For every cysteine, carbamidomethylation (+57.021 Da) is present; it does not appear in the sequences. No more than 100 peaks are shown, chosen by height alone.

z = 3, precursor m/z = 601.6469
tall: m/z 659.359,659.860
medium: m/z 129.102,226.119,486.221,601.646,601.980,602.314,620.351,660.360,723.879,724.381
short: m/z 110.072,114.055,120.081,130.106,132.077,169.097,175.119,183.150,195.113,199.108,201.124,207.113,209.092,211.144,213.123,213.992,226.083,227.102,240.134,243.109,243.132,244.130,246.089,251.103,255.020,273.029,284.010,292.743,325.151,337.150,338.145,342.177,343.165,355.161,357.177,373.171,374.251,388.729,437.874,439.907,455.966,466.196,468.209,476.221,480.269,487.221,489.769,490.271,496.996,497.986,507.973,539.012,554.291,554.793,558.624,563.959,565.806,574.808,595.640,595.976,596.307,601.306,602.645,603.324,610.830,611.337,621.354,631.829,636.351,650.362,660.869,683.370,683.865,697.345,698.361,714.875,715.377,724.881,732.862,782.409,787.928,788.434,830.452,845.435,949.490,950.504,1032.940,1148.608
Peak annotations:
- 659.359: y12 2+
- 659.860: y12 2+ isotope
- 601.646: parent 3+
- 723.879: y13 2+
- 601.980: parent 3+ isotope
- 660.360: y12 2+ 2nd isotope
- 724.381: y13 2+ isotope
- 602.314: parent 3+ 2nd isotope
- 486.221: b4
- 620.351: y6
- 468.209: b4-H2O
- 724.881: y13 2+ 2nd isotope
- 714.875: y13-H2O 2+
- 244.130: int DK
- 610.830: y11 2+
- 787.928: y14 2+
- 602.645: parent 3+ 3rd isotope
- 595.640: parent-H2O 3+
- 715.377: y13-H2O 2+ isotope
- 489.769: y9 2+
- 698.361: int PLEMAR
- 595.976: parent-H2O 3+ isotope
- 554.291: y10 2+
- 195.113: int PP
- 183.150: int PL-CO
- 355.161: int DKE-H2O
- 487.221: b4 isotope
- 211.144: int PL
- 357.177: b3
- 175.119: y1
- 373.171: int DKE
- 209.092: int EP-H2O
- 621.354: y6 isotope
- 603.324: y6-NH3
- 554.793: y10 2+ isotope
- 490.271: y9 2+ isotope
- 845.435: y15 2+
- 388.729: y7 2+
- 243.132: int LE
- 563.959: y15 3+
- 788.434: y14 2+ isotope
- 596.307: parent-H2O 3+ 2nd isotope
- 199.108: int EP-CO
- 114.055: b1
- 227.102: int EP
Top hit: (+42.01)-ADKEPLEMARPPGPPR
Match confidence: confident
Explained intensity: 73%
Cleavages seen: 10 of 15
Precursor neutral mass: 1801.919 Da

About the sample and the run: The sample derives from Homo sapiens. Protease: trypsin. Fragmentation type: HCD.